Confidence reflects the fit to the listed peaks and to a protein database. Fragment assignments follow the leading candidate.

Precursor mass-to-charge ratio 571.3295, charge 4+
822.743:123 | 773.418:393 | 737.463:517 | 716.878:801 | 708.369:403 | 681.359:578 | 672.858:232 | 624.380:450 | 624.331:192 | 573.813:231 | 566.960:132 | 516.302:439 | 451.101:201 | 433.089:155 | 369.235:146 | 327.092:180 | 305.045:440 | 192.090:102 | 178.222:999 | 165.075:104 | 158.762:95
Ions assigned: {"516.302": "y8 2+", "573.813": "y9 2+ +D", "624.331": "y10 2+ +T", "681.359": "y11 2+ +N", "716.878": "y12 2+ +A", "773.418": "y13 2+ +L", "624.380": "b6", "737.463": "b7 +L", "369.235": "b7 2+", "708.369": "y12-NH3 2+"}
Top candidate: VRPGTLLLANTDLLEPTFRR
Confidence: fairly high, 90%
Not ruled out: n/a
Chemical formula: C102H172N30O29
Precursor mass error: -0.8 ppm
Intensity explained: 60%
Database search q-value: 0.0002
Protein: UPF0301 protein MSMEG_6921/MSMEI_6732 (MSMEG_6921, A0R7H8)
Precursor neutral mass: 2281.289 Da
Residues whose order the peaks leave open: V1-L6, L13-R20

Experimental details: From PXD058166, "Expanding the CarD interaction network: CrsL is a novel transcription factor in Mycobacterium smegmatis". The sample derives from Mycolicibacterium smegmatis. Sample conditions: material: cells; genotype: wild type (untagged); time: stationary phase (24 h); medium: Middlebrook 7H9 with 0.2% glycerol and 0.05% Tween 80; extract: anti-FLAG immunoprecipitation eluate. The proteins were cleaved with trypsin. Spectra were recorded on Orbitrap Fusion Lumos using HCD fragmentation.